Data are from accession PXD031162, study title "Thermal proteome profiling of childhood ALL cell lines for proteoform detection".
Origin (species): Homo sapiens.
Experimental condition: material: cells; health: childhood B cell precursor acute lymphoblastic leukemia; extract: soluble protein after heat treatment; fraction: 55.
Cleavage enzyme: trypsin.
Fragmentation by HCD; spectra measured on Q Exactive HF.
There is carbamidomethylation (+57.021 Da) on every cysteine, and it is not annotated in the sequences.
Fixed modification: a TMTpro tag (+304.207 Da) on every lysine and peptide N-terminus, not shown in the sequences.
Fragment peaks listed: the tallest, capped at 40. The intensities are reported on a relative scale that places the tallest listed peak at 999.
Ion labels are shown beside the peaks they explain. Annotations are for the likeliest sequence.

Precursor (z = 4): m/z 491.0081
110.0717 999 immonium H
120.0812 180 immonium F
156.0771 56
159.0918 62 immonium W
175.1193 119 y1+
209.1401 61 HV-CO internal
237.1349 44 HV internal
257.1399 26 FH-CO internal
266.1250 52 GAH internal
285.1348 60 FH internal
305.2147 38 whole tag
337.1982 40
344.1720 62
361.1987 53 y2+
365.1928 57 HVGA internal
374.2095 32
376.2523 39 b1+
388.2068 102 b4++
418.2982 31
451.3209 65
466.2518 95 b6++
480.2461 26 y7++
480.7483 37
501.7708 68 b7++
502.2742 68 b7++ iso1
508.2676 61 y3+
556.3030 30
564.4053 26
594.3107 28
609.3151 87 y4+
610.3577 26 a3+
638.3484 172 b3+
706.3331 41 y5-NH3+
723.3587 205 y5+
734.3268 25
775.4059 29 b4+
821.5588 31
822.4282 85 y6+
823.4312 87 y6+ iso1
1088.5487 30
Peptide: ADFHVGAHVNTFWR
Certainty: very strong, 99%
Formula: C85[13C]7H130N24[15N]2O22; Calculated monoisotopic mass: 1960.0029 Da; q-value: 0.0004; Order not shown by the fragments: D2-F3, V5-G6